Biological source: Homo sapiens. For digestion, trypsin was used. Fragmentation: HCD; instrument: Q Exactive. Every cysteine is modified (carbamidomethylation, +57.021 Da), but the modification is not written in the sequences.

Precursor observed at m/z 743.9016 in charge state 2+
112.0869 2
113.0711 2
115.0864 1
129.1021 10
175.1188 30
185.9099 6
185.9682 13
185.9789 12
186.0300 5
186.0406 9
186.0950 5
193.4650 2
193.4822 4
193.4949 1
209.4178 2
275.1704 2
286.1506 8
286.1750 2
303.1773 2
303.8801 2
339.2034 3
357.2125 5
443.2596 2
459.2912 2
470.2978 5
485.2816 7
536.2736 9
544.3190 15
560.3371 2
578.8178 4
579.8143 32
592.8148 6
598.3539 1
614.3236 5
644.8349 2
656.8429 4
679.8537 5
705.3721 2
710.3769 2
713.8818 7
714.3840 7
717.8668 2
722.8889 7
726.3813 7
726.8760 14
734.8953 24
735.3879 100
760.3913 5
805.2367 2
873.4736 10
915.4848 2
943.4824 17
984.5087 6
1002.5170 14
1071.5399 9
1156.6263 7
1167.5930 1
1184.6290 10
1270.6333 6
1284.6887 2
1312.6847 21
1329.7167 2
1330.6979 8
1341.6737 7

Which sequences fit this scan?
KAERELSEQIQR
Confidence: 0.99

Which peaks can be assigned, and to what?
imm R-NH3 at 112.0869, y(1) at 175.1188, y(2)-NH3 at 286.1506, y(2) at 303.1773, b(4) at 485.2816, b(9)++ at 536.2736, y(4) at 544.3190, y(9)++ at 579.8143, b(10)++ at 592.8148, b(5) at 614.3236, b(11)++ at 656.8429, y(11)++ at 679.8537, b(6)-NH3 at 710.3769, precursor-H2O++ at 734.8953, precursor-NH3++ at 735.3879, y(6) at 760.3913, y(7) at 873.4736, a(8) at 915.4848, b(8) at 943.4824, y(8)-H2O at 984.5087, y(8) at 1002.5170, b(9) at 1071.5399, a(10) at 1156.6263, b(10)-NH3 at 1167.5930, b(10) at 1184.6290, y(10)-NH3 at 1270.6333, a(11) at 1284.6887, b(11) at 1312.6847, y(11)-NH3 at 1341.6737